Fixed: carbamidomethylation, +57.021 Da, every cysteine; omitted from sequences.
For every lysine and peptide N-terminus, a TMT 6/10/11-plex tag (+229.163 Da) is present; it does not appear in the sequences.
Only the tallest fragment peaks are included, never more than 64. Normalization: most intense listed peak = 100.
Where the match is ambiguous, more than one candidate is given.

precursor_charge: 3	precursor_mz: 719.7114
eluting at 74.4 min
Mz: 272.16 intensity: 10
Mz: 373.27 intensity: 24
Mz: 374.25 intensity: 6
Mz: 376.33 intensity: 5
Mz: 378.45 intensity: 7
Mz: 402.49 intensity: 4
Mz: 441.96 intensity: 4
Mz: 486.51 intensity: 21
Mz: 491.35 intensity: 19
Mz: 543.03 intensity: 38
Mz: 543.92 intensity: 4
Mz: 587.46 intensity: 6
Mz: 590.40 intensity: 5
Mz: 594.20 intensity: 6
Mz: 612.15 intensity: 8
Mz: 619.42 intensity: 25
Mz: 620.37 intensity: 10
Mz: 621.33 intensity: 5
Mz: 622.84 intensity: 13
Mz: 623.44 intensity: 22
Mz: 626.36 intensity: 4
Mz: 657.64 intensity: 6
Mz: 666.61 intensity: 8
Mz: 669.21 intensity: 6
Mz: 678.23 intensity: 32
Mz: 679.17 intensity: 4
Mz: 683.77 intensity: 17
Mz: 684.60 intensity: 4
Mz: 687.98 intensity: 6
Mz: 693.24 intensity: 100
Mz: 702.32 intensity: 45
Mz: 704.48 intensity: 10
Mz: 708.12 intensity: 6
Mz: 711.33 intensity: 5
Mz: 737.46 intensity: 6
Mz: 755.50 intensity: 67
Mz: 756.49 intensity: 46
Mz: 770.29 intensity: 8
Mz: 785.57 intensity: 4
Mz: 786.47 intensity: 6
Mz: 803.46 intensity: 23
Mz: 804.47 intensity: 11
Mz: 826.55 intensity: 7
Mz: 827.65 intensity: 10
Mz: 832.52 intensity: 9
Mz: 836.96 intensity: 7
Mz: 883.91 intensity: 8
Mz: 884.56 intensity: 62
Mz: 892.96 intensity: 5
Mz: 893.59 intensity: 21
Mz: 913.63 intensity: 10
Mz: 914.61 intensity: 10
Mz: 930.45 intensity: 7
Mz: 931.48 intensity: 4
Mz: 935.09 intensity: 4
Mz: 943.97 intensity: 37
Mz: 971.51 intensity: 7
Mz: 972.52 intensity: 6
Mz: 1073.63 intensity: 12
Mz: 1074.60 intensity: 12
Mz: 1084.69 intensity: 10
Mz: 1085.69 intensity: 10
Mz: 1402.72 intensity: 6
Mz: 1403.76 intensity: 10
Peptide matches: {"SSSQPSPAICSAPATLTPR": "almost certain, 99%"}
Formula: C88[13C]4H154N25[15N]O31S
Calculated mass: 2156.1099 Da
Precursor error: +1.2 ppm
Explained intensity: 63%
Bond coverage: 11 of 18
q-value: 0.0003
Source protein: Adrenocortical dysplasia protein homolog (ACD, Q96AP0)
Position in protein: 311-329
Measured neutral mass: 2156.112 Da
Order taken from the database: S1-S3, P5-S6, P7-A8, P13-A14, T15-L16, P18-R19
Ion assignments:
mz,ion
272.16,y2
373.27,y3
374.25,y3 isotope
376.33,a2
378.45,y7++
486.51,y4 or b8++
491.35,b3
543.03,b9++
587.46,y5
619.42,b4
620.37,b4 isotope
622.84,b10++
666.61,b11++
678.23,y13++
693.24,b12-H2O++
702.32,b12++
737.46,y7-H2O
755.50,y7
785.57,b6-H2O
803.46,b6
804.47,b6 isotope
826.55,y8
827.65,b15-H2O++
892.96,b16++
913.63,y9
943.97,b17++
971.51,b8
972.52,b8 isotope
1073.63,y10
1084.69,b9
1402.72,b12

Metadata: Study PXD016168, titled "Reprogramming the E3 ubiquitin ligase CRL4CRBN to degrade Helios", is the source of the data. Sample organism: Homo sapiens. The sample: run type: fraction series; strain: Jurkat; material: cells; health: T-cell acute lymphoblastic leukemia cell line; time: 4 hours; tmt channels: vehicle (DMSO) x3, ALV1 1 µM, ALV2 1 µM; fraction: 13. Digested with trypsin. Fragmentation: CID; instrument: Orbitrap Fusion Lumos. The fragment scans are low resolution (about ±0.5 m/z).